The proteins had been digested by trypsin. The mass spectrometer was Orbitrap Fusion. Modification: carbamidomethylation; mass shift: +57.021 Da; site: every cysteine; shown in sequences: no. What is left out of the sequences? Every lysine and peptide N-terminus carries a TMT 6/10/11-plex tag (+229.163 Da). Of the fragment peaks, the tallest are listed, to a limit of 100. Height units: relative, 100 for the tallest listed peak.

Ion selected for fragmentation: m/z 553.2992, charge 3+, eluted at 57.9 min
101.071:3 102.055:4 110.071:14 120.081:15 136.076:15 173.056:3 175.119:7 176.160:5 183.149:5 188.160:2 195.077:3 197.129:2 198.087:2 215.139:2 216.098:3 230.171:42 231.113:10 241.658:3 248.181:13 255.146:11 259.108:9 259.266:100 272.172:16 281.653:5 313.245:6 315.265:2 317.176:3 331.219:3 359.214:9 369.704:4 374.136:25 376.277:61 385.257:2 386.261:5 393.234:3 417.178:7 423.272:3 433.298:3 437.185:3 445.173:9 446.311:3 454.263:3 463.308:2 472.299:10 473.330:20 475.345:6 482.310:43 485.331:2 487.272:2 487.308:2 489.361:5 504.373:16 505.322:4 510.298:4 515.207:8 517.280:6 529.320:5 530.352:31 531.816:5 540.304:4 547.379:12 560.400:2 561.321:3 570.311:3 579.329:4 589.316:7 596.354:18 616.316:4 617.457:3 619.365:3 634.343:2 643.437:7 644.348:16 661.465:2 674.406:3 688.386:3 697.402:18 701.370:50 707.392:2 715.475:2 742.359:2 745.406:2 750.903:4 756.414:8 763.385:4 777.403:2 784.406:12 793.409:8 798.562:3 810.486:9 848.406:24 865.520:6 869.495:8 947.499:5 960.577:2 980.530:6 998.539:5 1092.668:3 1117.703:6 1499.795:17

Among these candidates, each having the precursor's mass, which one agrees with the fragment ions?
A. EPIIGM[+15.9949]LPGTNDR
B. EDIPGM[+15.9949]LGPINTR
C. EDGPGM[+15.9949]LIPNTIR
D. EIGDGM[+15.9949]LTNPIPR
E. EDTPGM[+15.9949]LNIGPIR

Answer: D
b and y ions matched in the spectrum: 2 for A, 2 for B, 3 for C, 14 for D and 3 for E.

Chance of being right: 0.99
Peak labels:
  701.370 b5
  482.310 y4
  230.171 whole tag
  848.406 b6
  697.402 y6
  596.354 y5
  272.172 y2
  644.348 b4
  784.406 b6-CH4SO
  255.146 y2-NH3
  472.299 b2
  810.486 y7
  359.214 b1
  175.119 y1
  529.320 b3
  998.539 b8-CH4SO
  579.329 y5-NH3
  102.055 imm(E)
  331.219 a1
  241.658 y4++
  385.257 y3